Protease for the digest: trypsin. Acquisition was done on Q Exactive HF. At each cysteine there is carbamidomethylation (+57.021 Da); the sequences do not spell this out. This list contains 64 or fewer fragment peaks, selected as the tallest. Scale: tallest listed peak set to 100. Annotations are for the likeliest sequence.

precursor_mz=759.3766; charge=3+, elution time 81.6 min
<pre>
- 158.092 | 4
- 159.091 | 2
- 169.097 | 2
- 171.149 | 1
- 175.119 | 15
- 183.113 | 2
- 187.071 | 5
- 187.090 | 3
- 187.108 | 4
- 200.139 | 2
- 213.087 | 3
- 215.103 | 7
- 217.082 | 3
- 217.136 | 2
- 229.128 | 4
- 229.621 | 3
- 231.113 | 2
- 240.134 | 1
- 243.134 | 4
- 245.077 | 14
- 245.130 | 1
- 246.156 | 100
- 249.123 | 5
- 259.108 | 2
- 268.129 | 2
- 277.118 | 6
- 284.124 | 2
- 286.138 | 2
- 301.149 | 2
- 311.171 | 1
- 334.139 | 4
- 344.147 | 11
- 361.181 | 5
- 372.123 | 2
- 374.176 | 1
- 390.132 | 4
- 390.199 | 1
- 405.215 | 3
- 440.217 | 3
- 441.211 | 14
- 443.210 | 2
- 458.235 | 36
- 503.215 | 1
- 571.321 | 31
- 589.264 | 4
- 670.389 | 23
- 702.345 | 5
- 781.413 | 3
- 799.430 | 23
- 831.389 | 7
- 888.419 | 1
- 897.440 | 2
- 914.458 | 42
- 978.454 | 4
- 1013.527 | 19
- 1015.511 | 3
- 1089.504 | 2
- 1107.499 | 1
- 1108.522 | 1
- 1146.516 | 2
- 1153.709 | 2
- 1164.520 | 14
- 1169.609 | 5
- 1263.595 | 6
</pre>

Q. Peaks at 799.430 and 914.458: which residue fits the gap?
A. A difference of 115.028 is observed; it matches aspartate (D), residue mass 115.027.

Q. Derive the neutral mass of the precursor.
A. The calculation (m/z − 1.00728) × 3 returns 2275.108 Da.

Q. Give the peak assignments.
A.
y1: 175.119
y2: 246.156
y3: 361.181
y4: 458.235
y4²⁺: 229.621
y5: 571.321
y6: 670.389
y7: 799.430
y8: 914.458
y9: 1013.527
y11: 1169.609
b2: 200.139
b5: 589.264
b6: 702.345
b7: 831.389
b8: 978.454
b9: 1107.499
b10: 1164.520
b11: 1263.595
y1-NH3: 158.092
y2-NH3: 229.128
y4-NH3: 441.211
y7-H2O: 781.413
y8-NH3: 897.440
b2-NH3: 183.113
b3-H2O: 311.171
b4-H2O: 440.217
b9-H2O: 1089.504
b10-H2O: 1146.516
internal-EG: 187.071
internal-VD-CO: 187.108
internal-PD: 213.087
internal-VD: 215.103
internal-DE-CO: 217.082
internal-ML-CO: 217.136
internal-LE: 243.134
internal-DE: 245.077
internal-ML: 245.130
internal-EF-CO: 249.123
internal-EF-H2O: 259.108
internal-EGV-H2O: 268.129
internal-EF: 277.118
internal-PDA: 284.124
internal-EGV: 286.138
internal-FEG: 334.139
internal-VDE: 344.147
internal-EEM-H2O: 372.123
internal-EML: 374.176
internal-EEM: 390.132
internal-LEF: 390.199
internal-VVDE: 443.210
internal-EEML: 503.215

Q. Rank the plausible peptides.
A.
1) AKEEMLEFEGVVDEVLPDAR, 99%

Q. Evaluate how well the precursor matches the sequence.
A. Theory gives m/z 759.3753; the error is then +1.6 ppm.

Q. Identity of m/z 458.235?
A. m/z 458.235 is due to y4, that is, the last 4 residues (PDAR), charge 1+.

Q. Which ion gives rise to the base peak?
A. The peak at m/z 246.156 is assigned to y2, which represents the last 2 residues (AR), charge 1+.